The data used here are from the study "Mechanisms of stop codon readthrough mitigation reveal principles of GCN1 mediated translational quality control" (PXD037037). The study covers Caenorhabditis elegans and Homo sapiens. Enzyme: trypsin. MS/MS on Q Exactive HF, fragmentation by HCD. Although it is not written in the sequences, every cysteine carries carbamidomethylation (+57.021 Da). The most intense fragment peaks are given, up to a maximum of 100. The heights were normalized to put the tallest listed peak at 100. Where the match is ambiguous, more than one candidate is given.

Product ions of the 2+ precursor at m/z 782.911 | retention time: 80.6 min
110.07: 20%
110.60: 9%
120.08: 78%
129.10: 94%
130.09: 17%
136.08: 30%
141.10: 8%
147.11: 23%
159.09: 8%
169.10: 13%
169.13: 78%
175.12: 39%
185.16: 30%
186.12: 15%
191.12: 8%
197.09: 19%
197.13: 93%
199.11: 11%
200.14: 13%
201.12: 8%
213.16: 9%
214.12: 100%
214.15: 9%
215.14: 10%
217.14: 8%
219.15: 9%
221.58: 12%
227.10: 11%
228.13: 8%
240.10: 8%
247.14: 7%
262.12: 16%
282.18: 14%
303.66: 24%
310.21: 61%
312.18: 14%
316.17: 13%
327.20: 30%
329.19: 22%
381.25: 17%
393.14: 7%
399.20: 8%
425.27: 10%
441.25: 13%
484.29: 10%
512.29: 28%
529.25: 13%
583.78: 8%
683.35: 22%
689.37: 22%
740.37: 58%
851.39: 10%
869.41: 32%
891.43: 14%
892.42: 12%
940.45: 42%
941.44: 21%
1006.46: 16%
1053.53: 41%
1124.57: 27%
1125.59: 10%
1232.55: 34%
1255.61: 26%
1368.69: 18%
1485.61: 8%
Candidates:
1. PVLMALAEGPGAEGPR - 99%
Mods: none
Monoisotopic mass: 1563.8079 Da
Bonds covered: 10 of 15
Protein match: Transcription intermediary factor 1-beta (TRIM28, Q13263)
Residues: 576-591
Order not shown by the fragments: P1-V2, P10-E13, G14-P15
Peaks accounted for: a2 169.13, y1 175.12, VL-CO internal 185.16, b2 197.13, VL internal 213.16, b3 310.21, LMA internal 316.17, y3 329.19, b4 441.25, a5 484.29, b5 512.29, y7 683.35, y8 740.37, y9-H2O 851.39, y9 869.41, y10 940.45, y11 1053.53, y12 1124.57, y13 1255.61, y14 1368.69